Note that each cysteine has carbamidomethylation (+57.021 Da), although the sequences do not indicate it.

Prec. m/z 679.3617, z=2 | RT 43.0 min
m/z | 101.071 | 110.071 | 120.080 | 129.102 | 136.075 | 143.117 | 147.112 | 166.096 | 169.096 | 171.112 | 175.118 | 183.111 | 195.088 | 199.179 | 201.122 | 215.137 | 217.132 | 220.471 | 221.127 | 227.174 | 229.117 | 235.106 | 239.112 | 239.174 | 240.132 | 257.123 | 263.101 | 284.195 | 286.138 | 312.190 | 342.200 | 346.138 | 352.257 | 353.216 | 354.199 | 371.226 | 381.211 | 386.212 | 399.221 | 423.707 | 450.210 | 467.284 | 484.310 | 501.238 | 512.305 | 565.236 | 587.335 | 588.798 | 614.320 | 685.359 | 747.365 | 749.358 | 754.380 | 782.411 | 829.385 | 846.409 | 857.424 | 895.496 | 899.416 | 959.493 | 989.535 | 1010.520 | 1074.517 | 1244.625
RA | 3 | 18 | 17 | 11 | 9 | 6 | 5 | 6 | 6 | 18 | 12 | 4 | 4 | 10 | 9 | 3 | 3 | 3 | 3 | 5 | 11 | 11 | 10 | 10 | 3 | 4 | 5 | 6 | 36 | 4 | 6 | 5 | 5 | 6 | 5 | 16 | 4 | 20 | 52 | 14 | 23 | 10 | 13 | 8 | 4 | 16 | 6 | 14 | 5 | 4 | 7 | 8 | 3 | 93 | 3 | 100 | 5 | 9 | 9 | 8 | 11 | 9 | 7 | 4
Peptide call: IGLDLPALN(+0.98)M(+15.99)QR
Confidence: confident
Not ruled out: none in contention
Calculated mass: 1356.7071 Da
Precursor error: +1.3 ppm
Share of listed intensity explained: 66%
Backbone bonds with an ion: 9 of 11
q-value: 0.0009
Source protein: Myeloperoxidase (MPO, P05164)
Position in protein: 579-590
Precursor neutral mass: 1356.709 Da
Order not shown by the fragments: A7-L8, M10-Q11
Fragment annotation: 101.071 immonium Q, 143.117 a(2), 171.112 b(2), 175.118 y(1), 284.195 b(3), 286.138 internal GLD, 342.200 internal LDL, 371.226 a(4), 381.211 b(4)-18, 386.212 y(3)-64, 399.221 b(4), 423.707 y(7)^2, 450.210 y(3), 484.310 a(5), 501.238 y(4)-64, 512.305 b(5), 565.236 y(4), 614.320 y(5)-64, 685.359 y(6)-64, 749.358 y(6), 782.411 y(7)-64, 829.385 y(7)-17, 846.409 y(7), 895.496 y(8)-64, 959.493 y(8), 1010.520 y(9)-64, 1074.517 y(9), 1244.625 y(11)

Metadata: Taxon: Homo sapiens. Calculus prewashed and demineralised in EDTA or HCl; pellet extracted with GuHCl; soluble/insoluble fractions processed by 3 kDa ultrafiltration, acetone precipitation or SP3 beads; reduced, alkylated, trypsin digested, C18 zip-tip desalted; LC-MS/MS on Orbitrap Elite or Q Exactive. Recorded for this sample: material: ancient dental calculus. The proteins had been digested by trypsin.